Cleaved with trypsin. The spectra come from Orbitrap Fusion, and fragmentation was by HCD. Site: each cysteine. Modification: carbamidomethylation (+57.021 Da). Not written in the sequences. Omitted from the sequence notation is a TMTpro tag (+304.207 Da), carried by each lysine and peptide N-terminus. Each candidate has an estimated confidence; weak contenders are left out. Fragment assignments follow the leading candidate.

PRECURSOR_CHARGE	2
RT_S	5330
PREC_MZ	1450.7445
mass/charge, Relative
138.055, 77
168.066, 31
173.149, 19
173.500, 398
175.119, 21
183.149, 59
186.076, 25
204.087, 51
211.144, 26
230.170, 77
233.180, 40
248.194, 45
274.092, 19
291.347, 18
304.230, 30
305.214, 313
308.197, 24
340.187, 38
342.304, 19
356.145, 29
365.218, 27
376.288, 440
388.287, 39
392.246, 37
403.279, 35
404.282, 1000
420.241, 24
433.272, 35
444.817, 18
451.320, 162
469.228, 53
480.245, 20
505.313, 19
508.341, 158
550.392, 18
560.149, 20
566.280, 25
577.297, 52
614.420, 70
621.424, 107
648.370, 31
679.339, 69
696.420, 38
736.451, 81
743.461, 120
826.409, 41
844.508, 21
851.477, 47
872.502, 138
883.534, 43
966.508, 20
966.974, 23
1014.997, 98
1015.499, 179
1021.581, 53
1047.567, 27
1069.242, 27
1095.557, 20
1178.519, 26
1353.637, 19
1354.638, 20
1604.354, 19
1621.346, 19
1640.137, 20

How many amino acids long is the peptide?
Residue count: 21.

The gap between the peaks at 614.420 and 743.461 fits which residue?
The match is glutamate (E): gap 129.041, residue mass 129.043.

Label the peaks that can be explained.
183.149: int PL-CO
211.144: int PL
305.214: whole tag
308.197: int PPL
340.187: int PLE
356.145: int EEP
365.218: int PPLG
376.288: a(1)
404.282: b(1)
451.320: y(1)
469.228: int PLEE
480.245: int PLGPD
508.341: y(2)
566.280: int PLEEP
577.297: int PPLGPD
614.420: b(3)
621.424: y(3)
736.451: y(4)
743.461: b(4)
844.508: a(5)
851.477: y(5)
872.502: b(5)
966.508: y(6)
1014.997: y(16)++
1015.499: y(16)++ isotope
1095.557: y(7)
1353.637: y(9)
1354.638: y(9) isotope

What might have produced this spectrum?
VPLEEPPLGPDVEEEDDDLGK
Probability correct: 99%

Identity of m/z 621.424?
The identity of the m/z 621.424 peak is y(3): the last 3 residues (LGK), charge 1+.

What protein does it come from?
Anion exchange protein 3 (Slc4a3, P23348), residues 20 to 40.

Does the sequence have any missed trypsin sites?
Count: 0.